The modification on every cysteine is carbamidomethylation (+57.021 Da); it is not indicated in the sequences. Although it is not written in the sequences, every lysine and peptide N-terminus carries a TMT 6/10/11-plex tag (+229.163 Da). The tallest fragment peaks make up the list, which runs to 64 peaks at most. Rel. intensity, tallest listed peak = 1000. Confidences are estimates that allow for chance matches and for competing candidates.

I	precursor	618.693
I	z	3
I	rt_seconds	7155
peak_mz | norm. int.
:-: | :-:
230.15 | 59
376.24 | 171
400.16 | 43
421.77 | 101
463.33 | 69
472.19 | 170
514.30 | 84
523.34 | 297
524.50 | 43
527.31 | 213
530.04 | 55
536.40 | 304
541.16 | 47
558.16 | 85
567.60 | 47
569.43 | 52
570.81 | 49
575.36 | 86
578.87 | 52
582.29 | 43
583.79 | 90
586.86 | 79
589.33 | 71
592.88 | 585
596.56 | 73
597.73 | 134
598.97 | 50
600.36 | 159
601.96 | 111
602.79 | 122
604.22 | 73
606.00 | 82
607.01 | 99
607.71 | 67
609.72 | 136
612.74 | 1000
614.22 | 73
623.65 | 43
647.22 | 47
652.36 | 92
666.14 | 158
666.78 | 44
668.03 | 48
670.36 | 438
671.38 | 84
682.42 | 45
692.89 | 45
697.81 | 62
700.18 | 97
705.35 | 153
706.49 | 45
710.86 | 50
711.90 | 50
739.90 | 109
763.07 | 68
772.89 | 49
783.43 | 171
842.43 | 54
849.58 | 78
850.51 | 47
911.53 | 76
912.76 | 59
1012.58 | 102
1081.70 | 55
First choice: ASVAFHTQLFFK (confidence 99%)
PTMs: only the fixed ones
Elemental formula: C84[13C]8H138N18[15N]2O20
Calculated monoisotopic mass: 1853.0605 Da
Matched intensity: 62%
Bonds covered: 8 of 11
Organism: Homo sapiens
Observed mass: 1853.057 Da
Order not shown by the fragments: A1-A4
Annotated peaks: 376.24 = y1 | 421.77 = b6^2 | 472.19 = b7^2 | 523.34 = y2 | 524.50 = y2 iso1 | 527.31 = b8-18^2 | 536.40 = b8^2 | 558.16 = b4 | 575.36 = y7^2 | 583.79 = b9-18^2 | 592.88 = b9^2 | 612.74 = prec-18^3 | 652.36 = y3-18 | 666.14 = b10^2 | 670.36 = y3 | 671.38 = y3 iso1 | 705.35 = b5 | 706.49 = b5 iso1 | 739.90 = b11^2 | 783.43 = y4 | 842.43 = b6 | 911.53 = y5 | 1012.58 = y6

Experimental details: Organism: Homo sapiens. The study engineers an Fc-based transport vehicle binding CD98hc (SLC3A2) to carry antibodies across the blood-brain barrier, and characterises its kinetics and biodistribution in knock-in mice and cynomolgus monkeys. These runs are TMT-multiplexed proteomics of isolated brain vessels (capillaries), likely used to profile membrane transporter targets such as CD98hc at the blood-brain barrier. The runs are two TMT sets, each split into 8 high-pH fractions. Proteins were digested with trypsin. Recorded with CID fragmentation (instrument: Orbitrap Fusion). Fragment masses are of low resolution, good to about 0.5 m/z.